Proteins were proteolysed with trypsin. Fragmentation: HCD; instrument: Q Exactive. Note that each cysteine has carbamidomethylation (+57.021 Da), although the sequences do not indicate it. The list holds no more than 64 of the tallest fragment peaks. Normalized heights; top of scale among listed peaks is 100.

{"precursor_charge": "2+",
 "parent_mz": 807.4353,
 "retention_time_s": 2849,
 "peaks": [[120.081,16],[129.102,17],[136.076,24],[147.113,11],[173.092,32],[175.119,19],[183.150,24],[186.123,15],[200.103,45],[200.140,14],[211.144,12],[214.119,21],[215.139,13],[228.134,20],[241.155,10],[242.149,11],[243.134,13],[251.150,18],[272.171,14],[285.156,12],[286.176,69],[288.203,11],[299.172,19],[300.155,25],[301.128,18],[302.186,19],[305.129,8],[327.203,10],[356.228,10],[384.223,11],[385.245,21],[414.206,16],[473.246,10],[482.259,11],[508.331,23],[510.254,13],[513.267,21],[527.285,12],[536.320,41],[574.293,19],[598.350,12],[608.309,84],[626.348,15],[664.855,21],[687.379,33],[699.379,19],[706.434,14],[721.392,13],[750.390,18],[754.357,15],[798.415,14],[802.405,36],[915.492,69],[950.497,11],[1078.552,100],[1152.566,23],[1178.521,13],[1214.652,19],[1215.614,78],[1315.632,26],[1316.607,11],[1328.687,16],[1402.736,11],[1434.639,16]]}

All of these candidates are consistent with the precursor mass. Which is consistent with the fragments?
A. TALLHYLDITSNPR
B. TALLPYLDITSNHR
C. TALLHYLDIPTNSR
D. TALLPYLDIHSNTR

A

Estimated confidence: high, 99%
Peak assignments: 136.08: immonium Y; 173.09: b2; 175.12: y1; 215.14: int IT; 251.15: int LH; 272.17: y2; 286.18: b3; 301.13: int HY; 473.25: y4; 536.32: b5; 574.29: y5; 608.31: y10^2; 664.86: y11^2; 687.38: y6; 699.38: b6; 721.39: y12^2; 802.41: y7; 915.49: y8; 1078.55: y9; 1215.61: y10; 1328.69: y11